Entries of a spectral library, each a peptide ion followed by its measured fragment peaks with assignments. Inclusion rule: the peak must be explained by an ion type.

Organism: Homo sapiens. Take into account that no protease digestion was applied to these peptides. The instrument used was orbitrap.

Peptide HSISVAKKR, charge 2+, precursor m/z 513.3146
84.081(241) [Imm-K-NH3]  86.097(340) [Imm-L/I]
110.072(8931) [Imm-H]  112.087(141) [Imm-R-NH3]
171.114(185) [int(VA)]  175.120(2428) [y_1]
197.104(585) [a_2]  207.088(364) [b_2-H2O]
225.099(4843) [b_2]  303.215(219) [y_2]
320.172(325) [b_3-H2O]  338.182(707) [b_3]
344.727(210) [y_6++]  407.205(297) [b_4-H2O]
431.309(223) [y_3]  502.347(764) [y_4]
506.272(175) [b_5-H2O]  601.415(676) [y_5]
688.448(4523) [y_6]  784.511(157) [y_7-NH3]
801.531(6788) [y_7]  851.512(140) [b_8]
870.547(378) [y_8-H2O]  871.540(412) [y_8-NH3]
888.562(9999) [y_8]
P(correct): 0.99

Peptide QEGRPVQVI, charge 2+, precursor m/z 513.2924
72.081(5947) [Imm-V]  84.045(2228) [Imm-E-H2O]
86.097(6288) [Imm-L/I]  101.072(3867) [a_1]
102.056(825) [Imm-E]  112.088(176) [Imm-R-NH3]
132.102(3615) [y_1]  159.077(1860) [int(EG-CO)]
169.134(901) [int(PV-CO)]  187.072(1289) [int(EG)]
197.129(195) [int(PV)]  230.114(704) [a_2]
231.170(1876) [y_2]  240.099(260) [b_2-H2O]
241.082(549) [b_2-NH3]  258.109(274) [b_2]
315.132(170) [b_3]  325.189(763) [int(PVQ)]
325.669(287) [b_6-NH3++]  334.184(189) [b_6++]
341.221(206) [y_3-H2O]  454.207(2351) [b_4-NH3]
650.327(3164) [b_6-NH3]  667.354(1442) [b_6]
767.417(301) [a_7]  768.477(2566) [y_7]
777.403(9999) [b_7-H2O]  778.387(5654) [b_7-NH3]
795.412(4023) [b_7]  876.472(3813) [b_8-H2O]
877.451(1182) [b_8-NH3]  897.516(289) [y_8]
P(correct): 0.99